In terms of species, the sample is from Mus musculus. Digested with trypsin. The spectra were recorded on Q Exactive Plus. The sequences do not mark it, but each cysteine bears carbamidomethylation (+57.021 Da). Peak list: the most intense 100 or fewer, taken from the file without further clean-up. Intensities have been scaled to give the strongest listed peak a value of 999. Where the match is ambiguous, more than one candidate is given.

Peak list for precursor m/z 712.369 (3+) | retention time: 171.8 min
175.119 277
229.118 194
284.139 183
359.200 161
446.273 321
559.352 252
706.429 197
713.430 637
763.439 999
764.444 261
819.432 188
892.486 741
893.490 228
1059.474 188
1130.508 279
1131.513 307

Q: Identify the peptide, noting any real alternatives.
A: VEMREDALDALEGFLASLR
Conf.: 90%

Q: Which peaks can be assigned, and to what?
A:
175.12,y1
446.27,y4
559.35,y5
706.43,y6
763.44,y7
892.49,y8
229.12,b2
1059.47,b9
1130.51,b10
764.44,y7 13C
893.49,y8 13C
1131.51,b10 13C

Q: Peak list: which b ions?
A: b2, b9 and b10.

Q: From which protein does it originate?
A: Nesprin-2 (Syne2, Q6ZWQ0), residues 1314 to 1332.

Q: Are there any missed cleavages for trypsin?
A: 1 missed: after R4.